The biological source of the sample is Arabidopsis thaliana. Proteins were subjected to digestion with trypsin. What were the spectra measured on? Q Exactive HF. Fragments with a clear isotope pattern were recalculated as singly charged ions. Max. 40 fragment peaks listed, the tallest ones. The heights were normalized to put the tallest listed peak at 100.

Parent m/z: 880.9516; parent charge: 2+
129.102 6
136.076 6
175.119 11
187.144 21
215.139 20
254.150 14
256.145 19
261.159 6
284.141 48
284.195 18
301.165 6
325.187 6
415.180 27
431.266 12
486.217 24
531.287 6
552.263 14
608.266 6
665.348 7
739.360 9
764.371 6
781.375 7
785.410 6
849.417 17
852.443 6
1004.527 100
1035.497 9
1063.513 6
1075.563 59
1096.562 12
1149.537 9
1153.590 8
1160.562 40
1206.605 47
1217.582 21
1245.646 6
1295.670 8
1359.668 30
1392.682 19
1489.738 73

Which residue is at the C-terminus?
Lysine, written K.

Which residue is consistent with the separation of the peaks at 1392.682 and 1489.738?
Spacing 97.056 -> proline (P), residue mass 97.053.

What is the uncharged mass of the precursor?
First m/z − 1.00728, then × 2: 1759.889 Da.

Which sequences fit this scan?
GTLPWMAPELLSGSSSK
Confidence: confident, 99%
Other possibilities: none found

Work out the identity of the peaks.
552.26,y6
665.35,y7 +L
1004.53,y10 +PEL
1075.56,y11 +A
1206.61,y12 +M
1392.68,y13 +W
1489.74,y14 +P
852.44,y16^2 +TL
129.10,y1-H2O
254.15,b3-H2O
739.36,b7-H2O
187.14,internal TL-CO
215.14,internal TL
256.15,internal PW-CO
284.14,internal PW
415.18,internal PWM
486.22,internal PWMA

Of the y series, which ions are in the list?
y6, y7, y10, y11, y12, y13, y14 and y16.

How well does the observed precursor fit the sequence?
The theoretical value, m/z 880.9480, yields a relative error of +4.1 ppm.